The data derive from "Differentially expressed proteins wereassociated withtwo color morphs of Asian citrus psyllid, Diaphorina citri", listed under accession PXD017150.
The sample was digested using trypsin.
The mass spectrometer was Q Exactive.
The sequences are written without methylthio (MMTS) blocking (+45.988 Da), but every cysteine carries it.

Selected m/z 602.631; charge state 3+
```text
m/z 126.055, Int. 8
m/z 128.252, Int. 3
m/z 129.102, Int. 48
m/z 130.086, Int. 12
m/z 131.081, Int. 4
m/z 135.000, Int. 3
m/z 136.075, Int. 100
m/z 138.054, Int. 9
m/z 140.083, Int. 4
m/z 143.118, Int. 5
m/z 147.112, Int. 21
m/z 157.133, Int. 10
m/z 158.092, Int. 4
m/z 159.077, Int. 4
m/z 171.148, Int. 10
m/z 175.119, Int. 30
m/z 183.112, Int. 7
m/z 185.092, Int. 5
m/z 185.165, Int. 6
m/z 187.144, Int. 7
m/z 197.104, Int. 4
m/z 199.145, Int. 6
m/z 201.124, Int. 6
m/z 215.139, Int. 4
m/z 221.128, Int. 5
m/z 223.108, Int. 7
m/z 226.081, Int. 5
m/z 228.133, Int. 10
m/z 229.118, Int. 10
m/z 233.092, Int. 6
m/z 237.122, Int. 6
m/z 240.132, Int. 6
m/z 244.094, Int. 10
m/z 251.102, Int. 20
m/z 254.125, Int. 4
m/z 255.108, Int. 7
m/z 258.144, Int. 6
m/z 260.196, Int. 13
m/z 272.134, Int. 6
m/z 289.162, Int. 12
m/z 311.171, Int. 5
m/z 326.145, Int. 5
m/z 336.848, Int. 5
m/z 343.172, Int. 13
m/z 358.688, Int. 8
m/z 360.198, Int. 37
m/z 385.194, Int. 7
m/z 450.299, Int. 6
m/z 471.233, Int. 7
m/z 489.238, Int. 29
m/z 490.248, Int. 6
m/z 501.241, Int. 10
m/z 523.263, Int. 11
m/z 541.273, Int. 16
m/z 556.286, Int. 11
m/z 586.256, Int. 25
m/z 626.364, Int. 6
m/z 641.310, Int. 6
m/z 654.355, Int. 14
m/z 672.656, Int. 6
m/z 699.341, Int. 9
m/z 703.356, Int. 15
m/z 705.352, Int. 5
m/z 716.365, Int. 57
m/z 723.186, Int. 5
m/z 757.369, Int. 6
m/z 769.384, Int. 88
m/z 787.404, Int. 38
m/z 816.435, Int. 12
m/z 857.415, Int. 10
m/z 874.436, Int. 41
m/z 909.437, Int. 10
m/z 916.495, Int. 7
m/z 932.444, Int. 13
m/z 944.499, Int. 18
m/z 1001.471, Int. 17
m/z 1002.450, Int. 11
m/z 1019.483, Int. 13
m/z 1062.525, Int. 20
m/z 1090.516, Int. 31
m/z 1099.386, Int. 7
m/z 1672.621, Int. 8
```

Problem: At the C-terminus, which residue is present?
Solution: Arginine (R)

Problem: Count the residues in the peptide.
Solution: Its length is 16 residues.

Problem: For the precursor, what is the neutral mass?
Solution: Subtract 1.00728 from the m/z and multiply the result by 3: 1804.871 Da.

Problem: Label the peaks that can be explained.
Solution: 175.119 is y1, 289.162 is y2, 360.198 is y3, 489.238 is y4, 716.365 is y6, 358.688 is y6++, 787.404 is y7, 874.436 is y8, 343.172 is b3, 541.273 is b5, 654.355 is b6, 769.384 is b7, 385.194 is b7++, 932.444 is b8, 1019.483 is b9, 1090.516 is b10, 158.092 is y1-NH3, 272.134 is y2-NH3, 471.233 is y4-H2O, 586.256 is y5-NH3, 699.341 is y6-NH3, 857.415 is y8-NH3, 197.104 is b2-NH3, 326.145 is b3-NH3, 523.263 is b5-H2O, 1001.471 is b9-H2O, 1002.450 is b9-NH3, 501.241 is b9-H2O++, 626.364 is a6, 1062.525 is a10, 131.081 is internal SA-CO, 159.077 is internal SA, 187.144 is internal TL-CO, 201.124 is internal LD-CO, 215.139 is internal TL, 223.108 is internal YS-CO, 226.081 is internal NE-H2O, 228.133 is internal LN, 229.118 is internal LD, 233.092 is internal YS-H2O, 244.094 is internal NE, 251.102 is internal YS, 136.075 is immonium Y

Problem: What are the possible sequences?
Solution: GREPTLDYSALNEANR, probability 0.99